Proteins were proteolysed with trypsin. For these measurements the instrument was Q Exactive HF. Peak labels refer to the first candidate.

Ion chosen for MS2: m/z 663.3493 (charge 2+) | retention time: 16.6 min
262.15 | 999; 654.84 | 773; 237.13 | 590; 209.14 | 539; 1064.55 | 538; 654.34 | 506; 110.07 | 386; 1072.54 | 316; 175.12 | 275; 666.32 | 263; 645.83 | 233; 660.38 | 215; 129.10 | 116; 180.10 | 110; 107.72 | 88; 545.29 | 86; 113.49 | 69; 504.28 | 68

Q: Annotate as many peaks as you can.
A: {"imm(H)": 110.07, "y1": 175.12, "a2": 209.14, "b2": 237.13, "y2": 262.15, "y4": 504.28, "y9++": 545.29, "p-H2O++": 654.34, "p-NH3++": 654.84, "y5": 660.38, "b6": 666.32, "b9": 1064.55, "y9-NH3": 1072.54}

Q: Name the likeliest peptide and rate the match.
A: HVSNLDRLESR - secure, 99%

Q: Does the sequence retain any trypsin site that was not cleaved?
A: The number of missed sites is 1: after R7.